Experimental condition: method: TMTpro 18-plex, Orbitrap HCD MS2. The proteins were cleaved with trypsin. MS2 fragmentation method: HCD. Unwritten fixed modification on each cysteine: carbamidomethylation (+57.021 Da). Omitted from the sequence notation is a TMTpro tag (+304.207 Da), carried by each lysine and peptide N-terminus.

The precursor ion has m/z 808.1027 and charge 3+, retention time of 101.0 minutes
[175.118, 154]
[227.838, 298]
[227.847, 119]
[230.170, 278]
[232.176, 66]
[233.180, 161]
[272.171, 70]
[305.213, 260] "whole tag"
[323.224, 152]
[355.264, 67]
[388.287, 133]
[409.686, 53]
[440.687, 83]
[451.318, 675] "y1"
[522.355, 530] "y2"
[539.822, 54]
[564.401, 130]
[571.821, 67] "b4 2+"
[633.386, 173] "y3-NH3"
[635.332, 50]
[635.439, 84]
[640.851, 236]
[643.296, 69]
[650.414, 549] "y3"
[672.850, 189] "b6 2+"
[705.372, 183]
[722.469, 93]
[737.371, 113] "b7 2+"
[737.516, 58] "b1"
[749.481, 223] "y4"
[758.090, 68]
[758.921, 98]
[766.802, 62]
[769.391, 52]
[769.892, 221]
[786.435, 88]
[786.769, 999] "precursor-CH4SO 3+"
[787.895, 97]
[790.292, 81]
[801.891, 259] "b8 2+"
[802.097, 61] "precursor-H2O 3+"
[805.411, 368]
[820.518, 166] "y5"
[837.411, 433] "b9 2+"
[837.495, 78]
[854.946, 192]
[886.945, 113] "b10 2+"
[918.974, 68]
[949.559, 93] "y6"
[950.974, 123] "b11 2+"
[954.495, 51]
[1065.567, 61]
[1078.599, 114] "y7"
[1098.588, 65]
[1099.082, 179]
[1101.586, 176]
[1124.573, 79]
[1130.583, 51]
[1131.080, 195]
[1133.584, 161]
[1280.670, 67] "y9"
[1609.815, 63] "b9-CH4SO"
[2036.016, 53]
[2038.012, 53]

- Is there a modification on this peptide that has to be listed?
  Yes, the peptide is modified: oxidation on M2.

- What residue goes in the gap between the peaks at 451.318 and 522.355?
  Taking the difference yields 71.037, in agreement with alanine (A), residue mass 71.037.

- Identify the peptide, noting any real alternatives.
  KM[Oxidation]EESDEEAVQAK (99%)

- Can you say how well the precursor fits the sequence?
  A theoretical m/z of 808.1032 puts the error at -0.7 ppm.